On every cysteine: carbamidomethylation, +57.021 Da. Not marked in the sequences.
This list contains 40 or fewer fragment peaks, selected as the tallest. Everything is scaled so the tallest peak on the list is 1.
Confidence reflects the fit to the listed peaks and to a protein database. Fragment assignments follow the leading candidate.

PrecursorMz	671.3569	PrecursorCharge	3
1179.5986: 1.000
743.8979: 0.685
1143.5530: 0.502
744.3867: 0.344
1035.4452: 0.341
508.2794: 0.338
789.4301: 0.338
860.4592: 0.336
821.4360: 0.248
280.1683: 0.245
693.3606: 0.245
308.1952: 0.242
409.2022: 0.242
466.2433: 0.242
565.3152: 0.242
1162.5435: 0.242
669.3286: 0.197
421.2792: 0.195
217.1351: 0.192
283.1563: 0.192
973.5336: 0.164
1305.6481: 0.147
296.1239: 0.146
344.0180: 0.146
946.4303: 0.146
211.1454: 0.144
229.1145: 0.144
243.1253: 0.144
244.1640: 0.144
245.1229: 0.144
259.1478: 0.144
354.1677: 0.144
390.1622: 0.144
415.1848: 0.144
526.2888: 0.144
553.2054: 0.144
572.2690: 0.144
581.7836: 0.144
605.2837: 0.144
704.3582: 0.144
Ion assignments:
- 211.1454: internal PI
- 229.1145: b2
- 283.1563: y4 2+
- 409.2022: b4-H2O
- 466.2433: y3
- 508.2794: b5-H2O
- 526.2888: b5
- 565.3152: y4
- 581.7836: y9-NH3 2+
- 693.3606: y5
- 743.8979: y12 2+
- 821.4360: y6
- 1162.5435: y9-NH3
- 1179.5986: y9
Proposed peptide: LDPTVPPIPFNQQVYQR (strong, 90%)
Modifications: none | Formula: C93H142N24O26 | Error: -1.9 ppm | Explained intensity: 45% | Backbone bonds with an ion: 7 of 16 | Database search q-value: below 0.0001

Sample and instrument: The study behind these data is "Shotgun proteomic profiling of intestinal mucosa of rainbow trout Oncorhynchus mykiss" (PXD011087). This sample is of Oncorhynchus mykiss origin. Rainbow trout were bath-exposed to Yersinia ruckeri biotype 1 (CSF007-82) or biotype 2 (A7959-11), or mock-exposed to sterile broth, and the posterior intestinal mucosa was sampled to profile proteome changes. Pools of three fish form three biological replicates per group; these runs are the information-dependent acquisition runs at 3 days post exposure. The sample was digested using trypsin. Spectra from TripleTOF 5600.